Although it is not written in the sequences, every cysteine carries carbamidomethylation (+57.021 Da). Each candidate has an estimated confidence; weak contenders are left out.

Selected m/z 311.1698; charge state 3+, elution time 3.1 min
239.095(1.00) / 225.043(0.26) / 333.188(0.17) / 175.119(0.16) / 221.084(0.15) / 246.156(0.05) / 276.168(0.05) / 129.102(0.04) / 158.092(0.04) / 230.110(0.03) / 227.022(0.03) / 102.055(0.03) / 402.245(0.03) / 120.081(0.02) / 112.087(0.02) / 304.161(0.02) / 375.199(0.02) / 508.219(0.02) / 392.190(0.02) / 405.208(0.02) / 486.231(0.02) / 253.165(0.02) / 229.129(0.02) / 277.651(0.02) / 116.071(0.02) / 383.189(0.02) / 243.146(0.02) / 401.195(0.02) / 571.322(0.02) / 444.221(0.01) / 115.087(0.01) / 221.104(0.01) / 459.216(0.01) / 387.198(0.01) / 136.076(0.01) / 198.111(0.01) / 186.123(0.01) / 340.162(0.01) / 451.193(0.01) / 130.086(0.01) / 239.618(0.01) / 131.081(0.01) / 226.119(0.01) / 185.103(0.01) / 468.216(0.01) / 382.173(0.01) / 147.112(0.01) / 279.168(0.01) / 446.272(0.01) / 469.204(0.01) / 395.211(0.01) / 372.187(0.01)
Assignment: KGADSAGVAR
Reliability: highly likely
Other contenders: -
Mods: none
Calculated monoisotopic mass: 930.4883 Da
Backbone bonds with an ion: 6 of 9
Order not shown by the fragments: K1-G2, A3-D4, G7-V8
What each peak is: y1 at 175.119; y2 at 246.156; y1-NH3 at 158.092; b5(2+) at 230.110; y4 at 402.245; b3-H2O(2+) at 120.081; imm. R-NH3 at 112.087; y2-NH3 at 229.129; b5-H2O(2+) at 221.104; b5 at 459.216; b2 at 186.123; b4 at 372.187

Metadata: Source species: Marchantia polymorpha. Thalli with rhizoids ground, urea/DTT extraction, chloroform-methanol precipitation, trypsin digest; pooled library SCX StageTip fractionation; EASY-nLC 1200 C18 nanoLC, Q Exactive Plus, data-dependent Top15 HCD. Sample conditions: run type: fraction series; material: thallus with rhizoids; pooled conditions: Tak-1, Tak-2, Mpfer-1, Mpmri-1; extract: strong cation exchange fractionation; fraction: SCX fraction 8. Digestion of the proteins employed trypsin. Acquired on Q Exactive Plus with HCD.